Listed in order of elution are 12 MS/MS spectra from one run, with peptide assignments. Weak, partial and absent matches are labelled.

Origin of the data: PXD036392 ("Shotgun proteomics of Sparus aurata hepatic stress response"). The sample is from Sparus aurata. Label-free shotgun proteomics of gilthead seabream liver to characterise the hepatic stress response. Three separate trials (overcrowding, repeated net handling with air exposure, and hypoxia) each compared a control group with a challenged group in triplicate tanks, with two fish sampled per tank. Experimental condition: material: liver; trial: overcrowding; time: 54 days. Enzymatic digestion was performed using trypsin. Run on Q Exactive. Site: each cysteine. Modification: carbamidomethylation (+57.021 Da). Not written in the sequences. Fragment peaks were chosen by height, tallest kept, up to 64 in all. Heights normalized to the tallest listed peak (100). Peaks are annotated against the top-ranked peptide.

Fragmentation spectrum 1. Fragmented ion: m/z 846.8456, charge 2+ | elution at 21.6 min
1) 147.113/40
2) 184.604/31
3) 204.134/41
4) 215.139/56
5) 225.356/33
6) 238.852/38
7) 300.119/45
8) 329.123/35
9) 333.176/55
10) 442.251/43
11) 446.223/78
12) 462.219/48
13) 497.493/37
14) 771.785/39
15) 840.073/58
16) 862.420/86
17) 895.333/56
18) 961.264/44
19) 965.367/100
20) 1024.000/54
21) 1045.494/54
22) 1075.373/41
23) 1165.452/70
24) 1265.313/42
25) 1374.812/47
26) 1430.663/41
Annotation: 147.11 -> y_1 +K; 204.13 -> y_2 +G; 333.18 -> y_3 +E; 462.22 -> y_4 +E; 965.37 -> y_9; 1165.45 -> y_11 +AE; 215.14 -> a_2
Interpretation: ELGNNAEASDDDEEGK, fairly high
Molecular formula: C65H101N19O34
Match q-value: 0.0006
Order not fixed by the main ion series: E1-N5, A6-E7, A8-D12

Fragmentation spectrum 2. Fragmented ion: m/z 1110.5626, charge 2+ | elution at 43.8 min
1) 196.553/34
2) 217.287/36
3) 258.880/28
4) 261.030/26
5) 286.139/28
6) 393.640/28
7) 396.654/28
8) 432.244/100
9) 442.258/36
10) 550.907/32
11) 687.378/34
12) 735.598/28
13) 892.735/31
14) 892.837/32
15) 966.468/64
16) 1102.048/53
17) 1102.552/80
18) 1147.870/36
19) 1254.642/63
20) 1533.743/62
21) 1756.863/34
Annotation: 432.24 -> y_4; 966.47 -> y_10; 1533.74 -> y_17; 687.38 -> b_6; 1254.64 -> b_13; 1102.05 -> precursor-NH3++; 286.14 -> internal VAD; 1102.55 -> precursor-NH3++ 13C
Interpretation: KPLGQYGPAGVADTTSGSTPTSK, low

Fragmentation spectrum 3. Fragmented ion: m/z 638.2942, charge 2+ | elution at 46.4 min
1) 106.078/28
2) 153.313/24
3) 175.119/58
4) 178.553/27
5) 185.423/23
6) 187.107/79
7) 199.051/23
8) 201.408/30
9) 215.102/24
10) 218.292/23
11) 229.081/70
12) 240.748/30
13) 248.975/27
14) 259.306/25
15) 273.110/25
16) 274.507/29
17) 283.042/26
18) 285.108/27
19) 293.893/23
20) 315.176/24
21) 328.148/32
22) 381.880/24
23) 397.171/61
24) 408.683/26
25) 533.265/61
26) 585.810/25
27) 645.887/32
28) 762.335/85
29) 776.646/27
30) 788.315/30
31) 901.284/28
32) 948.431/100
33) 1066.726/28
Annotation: 175.12 -> y_1 +R; 533.27 -> y_5; 762.34 -> y_7 +ND; 948.43 -> y_9 +SV; 229.08 -> b_2 +[Acetyl]-AD; 328.15 -> b_3 +V; 397.17 -> b_4-H2O
Interpretation: [Acetyl]-ADVSVNDSAAER, fairly high
Molecular formula: C50H82N16O23
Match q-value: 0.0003
Order not fixed by the main ion series: A1-D2, S4-V5, N6-D7, S8-E11

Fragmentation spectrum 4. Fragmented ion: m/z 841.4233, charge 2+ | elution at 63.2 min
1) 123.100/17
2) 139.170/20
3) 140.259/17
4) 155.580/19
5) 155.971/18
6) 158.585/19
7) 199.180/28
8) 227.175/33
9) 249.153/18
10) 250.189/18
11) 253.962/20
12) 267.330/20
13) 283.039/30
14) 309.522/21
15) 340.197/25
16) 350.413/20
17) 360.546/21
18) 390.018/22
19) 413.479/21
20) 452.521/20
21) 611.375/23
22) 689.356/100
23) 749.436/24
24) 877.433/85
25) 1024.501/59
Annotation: 689.36 -> y_7; 877.43 -> y_9 +ST; 1024.50 -> y_10 +F; 227.18 -> b_2 +LL; 199.18 -> a_2
Interpretation: LLESSQFSTPGSSSVR, fairly high
Molecular formula: C71H116N20O27
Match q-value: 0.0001
Order not fixed by the main ion series: E3-Q6, S8-T9, P10-R16

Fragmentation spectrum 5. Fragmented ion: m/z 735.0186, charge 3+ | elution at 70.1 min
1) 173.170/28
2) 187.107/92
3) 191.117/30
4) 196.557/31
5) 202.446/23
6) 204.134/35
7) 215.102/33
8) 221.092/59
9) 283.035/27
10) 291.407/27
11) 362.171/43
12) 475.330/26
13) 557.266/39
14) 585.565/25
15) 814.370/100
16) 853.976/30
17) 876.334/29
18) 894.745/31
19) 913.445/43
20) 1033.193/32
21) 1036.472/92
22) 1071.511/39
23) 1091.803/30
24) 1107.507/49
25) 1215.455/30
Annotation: 204.13 -> y_2 +GK; 814.37 -> y_7; 913.45 -> y_8 +V; 1071.51 -> y_10 +SA; 221.09 -> b_2 +YG; 187.11 -> y_2-NH3
Interpretation: YGVQADRVDQSAVGFDYQGK, fairly high
Molecular formula: C96H143N27O33
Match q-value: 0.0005
Order not fixed by the main ion series: Y1-G2, V3-Q10, S11-A12, G14-Q18, G19-K20

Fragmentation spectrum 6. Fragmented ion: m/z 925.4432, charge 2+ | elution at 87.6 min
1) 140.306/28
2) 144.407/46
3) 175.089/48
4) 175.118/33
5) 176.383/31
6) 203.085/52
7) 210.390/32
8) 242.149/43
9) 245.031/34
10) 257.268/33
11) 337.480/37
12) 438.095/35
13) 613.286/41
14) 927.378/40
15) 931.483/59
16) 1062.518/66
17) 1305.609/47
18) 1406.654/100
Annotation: 175.12 -> y_1 +R; 931.48 -> y_8; 1062.52 -> y_9 +M; 1305.61 -> y_11 +DQ; 1406.65 -> y_12 +T; 203.09 -> b_2 +AM; 175.09 -> a_2; 242.15 -> internal LQ
Interpretation: AMLQTDQMNVELTAER, fairly high
Molecular formula: C75H128N22O28S2
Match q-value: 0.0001
Order not fixed by the main ion series: A1-M2, L3-Q4, D6-Q7, N9-E15

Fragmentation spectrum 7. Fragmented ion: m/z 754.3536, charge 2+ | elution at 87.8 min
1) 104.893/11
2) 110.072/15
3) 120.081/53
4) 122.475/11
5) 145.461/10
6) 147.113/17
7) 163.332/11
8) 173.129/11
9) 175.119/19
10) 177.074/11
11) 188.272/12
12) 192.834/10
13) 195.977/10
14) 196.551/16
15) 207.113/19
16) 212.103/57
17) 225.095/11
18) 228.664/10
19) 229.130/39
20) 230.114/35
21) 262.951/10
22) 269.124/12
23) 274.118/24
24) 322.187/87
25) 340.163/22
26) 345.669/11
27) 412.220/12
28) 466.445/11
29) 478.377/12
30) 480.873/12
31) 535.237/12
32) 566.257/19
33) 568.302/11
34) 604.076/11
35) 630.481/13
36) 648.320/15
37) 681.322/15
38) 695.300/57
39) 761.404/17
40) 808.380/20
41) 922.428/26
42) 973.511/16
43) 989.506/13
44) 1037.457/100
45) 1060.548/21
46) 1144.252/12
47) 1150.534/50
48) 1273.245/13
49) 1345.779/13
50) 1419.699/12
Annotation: 175.12 -> y_1 +R; 322.19 -> y_2 +F; 566.26 -> y_4 +ED; 695.30 -> y_5 +E; 808.38 -> y_6 +I; 922.43 -> y_7 +N; 1037.46 -> y_8 +D; 1150.53 -> y_9 +I; 230.11 -> b_3 +AGT; 681.32 -> y_11-H2O++; 212.10 -> b_3-H2O; 340.16 -> b_4-H2O; 120.08 -> imm(F)
Interpretation: AGTQIDNIEEDFR, high
Molecular formula: C63H98N18O25
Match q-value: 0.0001
Order not fixed by the main ion series: A1-T3, E10-D11

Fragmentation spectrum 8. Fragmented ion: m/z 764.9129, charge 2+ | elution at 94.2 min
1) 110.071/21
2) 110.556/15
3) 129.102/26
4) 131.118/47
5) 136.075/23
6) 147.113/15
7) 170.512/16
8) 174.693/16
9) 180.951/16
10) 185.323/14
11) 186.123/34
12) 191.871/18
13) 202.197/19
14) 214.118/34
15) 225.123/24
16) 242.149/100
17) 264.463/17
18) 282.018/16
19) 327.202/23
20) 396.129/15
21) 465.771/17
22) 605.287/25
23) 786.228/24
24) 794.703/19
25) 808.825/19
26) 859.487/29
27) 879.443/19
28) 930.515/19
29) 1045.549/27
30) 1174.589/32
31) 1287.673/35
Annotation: 147.11 -> y_1 +K; 859.49 -> y_9; 930.52 -> y_10 +A; 465.77 -> y_10++; 1045.55 -> y_11 +D; 1174.59 -> y_12 +E; 1287.67 -> y_13 +I; 242.15 -> b_2 +LQ; 129.10 -> y_1-H2O; 225.12 -> b_2-NH3
Interpretation: LQIEDAGDSGGILLK, fairly high
Molecular formula: C66H113N17O24
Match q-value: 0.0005
Order not fixed by the main ion series: L1-Q2, G7-L14

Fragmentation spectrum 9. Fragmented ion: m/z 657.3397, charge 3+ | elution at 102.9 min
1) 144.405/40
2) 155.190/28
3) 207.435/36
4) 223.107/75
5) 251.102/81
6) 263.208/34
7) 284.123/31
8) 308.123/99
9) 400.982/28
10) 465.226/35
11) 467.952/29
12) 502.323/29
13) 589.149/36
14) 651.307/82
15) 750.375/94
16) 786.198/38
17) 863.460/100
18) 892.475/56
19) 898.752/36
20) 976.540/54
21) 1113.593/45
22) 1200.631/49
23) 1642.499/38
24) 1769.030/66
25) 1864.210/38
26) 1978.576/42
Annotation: 651.31 -> y_5; 750.38 -> y_6 +V; 863.46 -> y_7 +L; 976.54 -> y_8 +L; 1113.59 -> y_9 +H; 1200.63 -> y_10 +S; 284.12 -> internal PGE
Interpretation: SGPGETLQSHLLVFEAER, fairly high
Molecular formula: C86H136N24O29
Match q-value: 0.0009
Order not fixed by the main ion series: S1-Q8, F14-R18

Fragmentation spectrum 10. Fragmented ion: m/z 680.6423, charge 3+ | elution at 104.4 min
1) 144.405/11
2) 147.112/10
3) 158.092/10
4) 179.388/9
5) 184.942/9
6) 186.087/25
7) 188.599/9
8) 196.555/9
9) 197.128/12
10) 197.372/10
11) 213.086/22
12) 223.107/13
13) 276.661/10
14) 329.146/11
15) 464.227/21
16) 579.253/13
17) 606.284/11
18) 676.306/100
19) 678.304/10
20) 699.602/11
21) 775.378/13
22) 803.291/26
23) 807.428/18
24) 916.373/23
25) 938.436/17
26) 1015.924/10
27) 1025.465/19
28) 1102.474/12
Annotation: 464.23 -> y_4; 579.25 -> y_5 +D; 676.31 -> y_6 +P; 775.38 -> y_7 +V; 938.44 -> y_8 +Y; 1025.47 -> y_9 +S; 803.29 -> b_7; 916.37 -> b_8 +L; 1102.47 -> b_10 +VS; 158.09 -> y_1-NH3; 197.13 -> internal VP; 213.09 -> internal PD
Interpretation: DNHDGTYLVSYVPDMTGR, fairly high
Molecular formula: C87H130N24O31S
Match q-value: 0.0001
Order not fixed by the main ion series: D1-Y7, M15-R18

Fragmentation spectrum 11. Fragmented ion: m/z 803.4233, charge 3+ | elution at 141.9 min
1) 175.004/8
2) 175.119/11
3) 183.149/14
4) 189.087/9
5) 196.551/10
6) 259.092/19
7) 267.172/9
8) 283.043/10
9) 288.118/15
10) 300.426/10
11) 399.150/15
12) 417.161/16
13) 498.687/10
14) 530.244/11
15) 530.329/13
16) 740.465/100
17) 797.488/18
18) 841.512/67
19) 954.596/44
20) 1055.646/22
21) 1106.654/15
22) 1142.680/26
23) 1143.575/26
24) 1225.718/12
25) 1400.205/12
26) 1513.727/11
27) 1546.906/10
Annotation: 175.12 -> y_1 +R; 530.33 -> y_4 +LLE; 740.47 -> y_6 +PL; 841.51 -> y_7 +T; 954.60 -> y_8 +I; 1055.65 -> y_9 +T; 1142.68 -> y_10 +S; 288.12 -> b_3 +SAE; 417.16 -> b_4 +E; 530.24 -> b_5 +L; 1225.72 -> y_11-H2O; 399.15 -> b_4-H2O; 189.09 -> internal TS; 259.09 -> internal EE
Interpretation: SAEELYTSLGNTSTITPLLLER, fairly high
Molecular formula: C105H174N26O38
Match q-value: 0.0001
Order not fixed by the main ion series: S1-E3, Y6-T12, P17-L18, L19-E21

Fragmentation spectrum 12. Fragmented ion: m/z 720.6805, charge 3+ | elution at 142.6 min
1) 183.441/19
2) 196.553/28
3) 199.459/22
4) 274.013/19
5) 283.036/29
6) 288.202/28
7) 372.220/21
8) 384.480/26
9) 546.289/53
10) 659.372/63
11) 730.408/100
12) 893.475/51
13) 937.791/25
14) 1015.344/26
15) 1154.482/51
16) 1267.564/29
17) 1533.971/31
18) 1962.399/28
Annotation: 288.20 -> y_2 +LR; 546.29 -> y_4 +EE; 659.37 -> y_5 +I; 730.41 -> y_6 +A; 893.48 -> y_7 +Y; 1154.48 -> b_11; 1267.56 -> b_12 +I
Interpretation: GAGDEDHIMLDIYAIEELR, fairly high
Molecular formula: C93H146N24O33S
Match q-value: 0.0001
Order not fixed by the main ion series: G1-D11, L18-R19